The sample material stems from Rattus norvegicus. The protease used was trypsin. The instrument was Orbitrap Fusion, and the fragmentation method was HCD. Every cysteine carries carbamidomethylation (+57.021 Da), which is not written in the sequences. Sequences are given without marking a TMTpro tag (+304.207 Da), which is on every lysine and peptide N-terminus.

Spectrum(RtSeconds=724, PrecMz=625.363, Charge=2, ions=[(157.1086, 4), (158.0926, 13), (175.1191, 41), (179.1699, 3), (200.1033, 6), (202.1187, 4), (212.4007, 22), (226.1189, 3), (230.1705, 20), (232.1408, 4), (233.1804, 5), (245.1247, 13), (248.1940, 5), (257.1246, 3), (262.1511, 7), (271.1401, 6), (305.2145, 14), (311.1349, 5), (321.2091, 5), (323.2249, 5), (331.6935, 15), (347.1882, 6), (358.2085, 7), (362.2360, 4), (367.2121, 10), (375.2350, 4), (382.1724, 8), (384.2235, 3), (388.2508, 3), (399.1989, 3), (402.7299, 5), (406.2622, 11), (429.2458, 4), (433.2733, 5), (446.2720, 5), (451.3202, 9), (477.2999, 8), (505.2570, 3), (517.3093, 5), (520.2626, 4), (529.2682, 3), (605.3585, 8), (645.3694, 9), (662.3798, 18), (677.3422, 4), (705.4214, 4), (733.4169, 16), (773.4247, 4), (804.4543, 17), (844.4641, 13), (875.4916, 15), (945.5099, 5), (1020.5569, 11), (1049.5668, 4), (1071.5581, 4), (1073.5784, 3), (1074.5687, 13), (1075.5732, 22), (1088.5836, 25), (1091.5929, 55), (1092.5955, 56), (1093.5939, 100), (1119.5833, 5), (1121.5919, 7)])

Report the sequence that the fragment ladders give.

Since the precursor at m/z 625.363 has charge 2+, its neutral mass is 1248.711 Da.

The y ladder begins at 19.018 (water plus a proton) and is read from the C-terminus:
y1 175.1191: +156.1013 = R
y2 262.1511: +87.0320 = S
y3 375.2350: +113.0839 = L/I
y4 446.2720: +71.0370 = A
y5 517.3093: +71.0373 = A
y(n) 645.3694: +128.0601 = a gap (could be Q, or A + G, in either order)
y(n) 773.4247: +128.0553 = Q
y(n) 844.4641: +71.0394 = A
Last y ion to whole peptide (MH+): 405.25 = T with the terminal +304.21

Series: b; read from: N-terminus; start: a proton (1.007):
b1 406.2622: +405.2549 = T with the terminal +304.21
b2 477.2999: +71.0377 = A
b3 605.3585: +128.0586 = Q
b4 662.3798: +57.0213 = G
b5 733.4169: +71.0371 = A
b6 804.4543: +71.0374 = A
b7 875.4916: +71.0373 = A
Remaining mass between the last b ion and MH+ - H2O: 356.22 = residues left unassigned

Spectrum assigned to TAQGAAALSR (calc. 1248.711 Da). Caveat: nothing in these steps tells L from I.

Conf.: confident
Fragment assignments: 157.11 [y1-H2O], 158.09 [y1-NH3], 175.12 [y1], 200.10 [GAA internal], 245.12 [y2-NH3], 257.12 [AQG internal], 262.15 [y2], 271.14 [GAAA internal], 305.21 [whole tag], 358.21 [y3-NH3], 375.24 [y3], 406.26 [b1], 429.25 [y4-NH3], 446.27 [y4], 477.30 [b2], 517.31 [y5], 605.36 [b3], 645.37 [y7], 662.38 [b4], 705.42 [a5], 733.42 [b5], 773.42 [y8], 804.45 [b6], 844.46 [y9], 875.49 [b7]